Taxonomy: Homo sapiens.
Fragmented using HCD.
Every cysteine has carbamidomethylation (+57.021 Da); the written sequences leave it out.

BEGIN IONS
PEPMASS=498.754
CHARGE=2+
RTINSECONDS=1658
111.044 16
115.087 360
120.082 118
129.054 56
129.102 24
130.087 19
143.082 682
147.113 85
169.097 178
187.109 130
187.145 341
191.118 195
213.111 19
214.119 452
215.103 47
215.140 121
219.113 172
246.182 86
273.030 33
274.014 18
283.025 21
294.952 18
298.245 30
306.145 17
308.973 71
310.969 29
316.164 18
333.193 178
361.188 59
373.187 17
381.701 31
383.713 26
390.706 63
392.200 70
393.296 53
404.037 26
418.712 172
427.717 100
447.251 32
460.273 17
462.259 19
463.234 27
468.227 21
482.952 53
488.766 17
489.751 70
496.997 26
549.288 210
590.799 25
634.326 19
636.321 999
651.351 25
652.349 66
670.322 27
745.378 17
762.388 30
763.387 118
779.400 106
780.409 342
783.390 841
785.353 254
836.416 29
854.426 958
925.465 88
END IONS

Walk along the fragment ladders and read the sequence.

At charge 2+, a precursor m/z of 498.754 gives a neutral mass of 995.493 Da.

Beginning at water plus a proton (19.018), read the y ions from the C-terminus:
y1 147.113: +128.095 = K
y2 246.182: +99.069 = V
y4 462.259: +216.077 = a mass that would fit D + T, or E + S
y5 549.288: +87.029 = S
y6 636.321: +87.033 = S
y7 783.390: +147.069 = F
y8 854.426: +71.036 = A
y9 925.465: +71.039 = A
Remaining mass between the last y ion and MH+: 71.04 = A

In the b series, reading runs from the N-terminus and begins at a proton (1.007):
b2 143.082: +142.075 = maybe A + A
b3 214.119: +71.037 = A
b4 361.188: +147.069 = F

Reading, N- to C-terminus: AAAFSS[gap 216.077]VK (unresolved stretches are given as masses).

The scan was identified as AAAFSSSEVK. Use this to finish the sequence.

SE weighs 216.075, for the gap of 216.077.
Peptide mass: 995.492 Da (calculated).

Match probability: 99%
Peak annotations:
636.321  y6
854.426  y8
783.390  y7
143.082  b2
214.119  b3
115.087  a2
549.288  y5
191.118  int(AF-28)
333.193  a4
219.113  int(AF)
418.712  y8-18(2+)
120.082  imm. F
427.717  y8(2+)
925.465  y9
246.182  y2
147.113  y1
489.751  p-18(2+)
392.200  y7(2+)
361.188  b4
836.416  y8-18
463.234  y9(2+)
129.102  y1-18
130.087  y1-17
462.259  y4
306.145  int(AFS)